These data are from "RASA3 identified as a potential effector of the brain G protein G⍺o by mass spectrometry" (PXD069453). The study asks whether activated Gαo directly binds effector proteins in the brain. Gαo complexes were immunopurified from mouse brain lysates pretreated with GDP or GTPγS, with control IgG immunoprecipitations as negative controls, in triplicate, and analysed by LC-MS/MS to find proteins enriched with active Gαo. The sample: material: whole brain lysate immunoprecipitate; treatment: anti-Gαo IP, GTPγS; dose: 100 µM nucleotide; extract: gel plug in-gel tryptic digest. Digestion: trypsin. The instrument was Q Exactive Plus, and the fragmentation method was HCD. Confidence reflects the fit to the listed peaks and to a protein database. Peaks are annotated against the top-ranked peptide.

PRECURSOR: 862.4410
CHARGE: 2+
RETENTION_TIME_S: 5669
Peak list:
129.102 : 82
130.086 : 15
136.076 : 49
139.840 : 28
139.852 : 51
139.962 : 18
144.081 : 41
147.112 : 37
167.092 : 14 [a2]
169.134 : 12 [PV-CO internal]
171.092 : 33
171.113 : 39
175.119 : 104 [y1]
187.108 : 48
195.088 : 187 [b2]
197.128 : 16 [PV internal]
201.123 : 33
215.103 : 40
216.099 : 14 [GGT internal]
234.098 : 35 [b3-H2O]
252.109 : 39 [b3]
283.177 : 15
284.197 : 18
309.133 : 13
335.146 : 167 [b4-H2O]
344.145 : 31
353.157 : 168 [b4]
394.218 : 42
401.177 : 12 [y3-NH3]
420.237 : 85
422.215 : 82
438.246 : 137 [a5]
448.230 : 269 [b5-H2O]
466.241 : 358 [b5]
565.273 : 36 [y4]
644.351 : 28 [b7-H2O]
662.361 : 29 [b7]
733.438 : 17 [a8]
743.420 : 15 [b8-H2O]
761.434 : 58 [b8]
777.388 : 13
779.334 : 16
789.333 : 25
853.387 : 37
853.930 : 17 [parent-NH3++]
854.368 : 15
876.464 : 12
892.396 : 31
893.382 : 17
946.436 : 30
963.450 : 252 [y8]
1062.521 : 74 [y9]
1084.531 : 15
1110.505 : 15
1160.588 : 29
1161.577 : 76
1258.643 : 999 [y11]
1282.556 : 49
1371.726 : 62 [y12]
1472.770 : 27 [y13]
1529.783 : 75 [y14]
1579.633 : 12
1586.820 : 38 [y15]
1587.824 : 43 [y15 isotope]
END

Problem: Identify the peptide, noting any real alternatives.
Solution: HGGTIPVVPTAEFQDR
Posterior probability: 0.99